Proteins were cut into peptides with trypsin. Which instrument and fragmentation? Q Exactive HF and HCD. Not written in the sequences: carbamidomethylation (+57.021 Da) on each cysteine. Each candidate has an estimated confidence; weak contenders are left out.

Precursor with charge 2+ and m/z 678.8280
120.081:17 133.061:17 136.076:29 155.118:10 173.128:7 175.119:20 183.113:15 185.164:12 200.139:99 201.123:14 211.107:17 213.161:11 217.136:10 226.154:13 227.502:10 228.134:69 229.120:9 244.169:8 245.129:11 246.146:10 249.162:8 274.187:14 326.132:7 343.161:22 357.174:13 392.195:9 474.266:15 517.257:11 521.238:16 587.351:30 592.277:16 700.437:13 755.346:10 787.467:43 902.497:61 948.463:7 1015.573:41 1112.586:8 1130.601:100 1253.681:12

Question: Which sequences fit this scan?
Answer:
  NLEPFFEAYIN [very high, 99%]

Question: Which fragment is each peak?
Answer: 120.081 [imm F], 133.061 [y1], 136.076 [imm Y], 200.139 [a2], 211.107 [b2-NH3], 228.134 [b2], 229.120 [y2-NH3], 246.146 [y2], 357.174 [b3], 392.195 [int. PFF], 521.238 [int. EPFF], 592.277 [int. PFFEA], 948.463 [b8]

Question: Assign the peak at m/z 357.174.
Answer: m/z 357.174 is due to b3, that is, the first 3 residues (NLE), charge 1+.

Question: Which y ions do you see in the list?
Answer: y1 and y2.

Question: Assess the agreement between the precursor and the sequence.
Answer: Taking 678.8272 as the calculated m/z, the error equals +1.2 ppm.